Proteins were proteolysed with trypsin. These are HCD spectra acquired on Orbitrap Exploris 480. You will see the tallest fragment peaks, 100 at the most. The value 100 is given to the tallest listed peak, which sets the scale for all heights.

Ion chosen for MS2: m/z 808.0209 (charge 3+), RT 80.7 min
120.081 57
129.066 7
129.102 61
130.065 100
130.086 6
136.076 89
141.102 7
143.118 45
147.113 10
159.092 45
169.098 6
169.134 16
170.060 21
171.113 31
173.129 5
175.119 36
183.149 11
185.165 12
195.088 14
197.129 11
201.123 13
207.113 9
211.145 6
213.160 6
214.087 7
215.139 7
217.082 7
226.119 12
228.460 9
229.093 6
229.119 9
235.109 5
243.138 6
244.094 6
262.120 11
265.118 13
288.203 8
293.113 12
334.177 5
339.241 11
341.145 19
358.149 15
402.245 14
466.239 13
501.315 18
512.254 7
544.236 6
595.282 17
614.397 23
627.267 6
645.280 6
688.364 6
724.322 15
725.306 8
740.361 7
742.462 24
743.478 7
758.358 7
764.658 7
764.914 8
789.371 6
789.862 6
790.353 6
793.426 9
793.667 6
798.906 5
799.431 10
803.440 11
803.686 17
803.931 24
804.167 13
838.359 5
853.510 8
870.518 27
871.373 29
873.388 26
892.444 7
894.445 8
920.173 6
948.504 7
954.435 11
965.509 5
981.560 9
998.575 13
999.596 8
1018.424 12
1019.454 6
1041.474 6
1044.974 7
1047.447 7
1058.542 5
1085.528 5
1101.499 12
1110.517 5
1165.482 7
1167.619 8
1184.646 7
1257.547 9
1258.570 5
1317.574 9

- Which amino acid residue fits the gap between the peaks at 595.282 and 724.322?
  Spacing 129.040 -> glutamate (E), residue mass 129.043.

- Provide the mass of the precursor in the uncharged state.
  Applying (m/z − 1.00728) × 3 yields 2421.041 Da.

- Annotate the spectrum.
    175.119 y1
  466.239 y4
  595.282 y5
  724.322 y6
  1018.424 y8
  1165.482 y9
  195.088 b2
  358.149 b3
  645.280 b5
  758.358 b6
  873.388 b7
  1041.474 b9
  1257.547 b11
  1101.499 y9-CH4SO
  1317.574 y11-CH4SO
  627.267 b5-H2O
  120.081 imm F
  136.076 imm Y
  159.092 imm W

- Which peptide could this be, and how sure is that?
  GHYWTIDPASEFM[+15.9949]FEEGSFR
Certainty: 0.99

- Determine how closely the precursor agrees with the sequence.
  Using the theoretical m/z of 808.0197, one obtains an error of +1.5 ppm.

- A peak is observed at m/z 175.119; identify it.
  The signal at m/z 175.119 is annotated y1: the last residue (R), charge 1+.

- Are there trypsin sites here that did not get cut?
  There are none.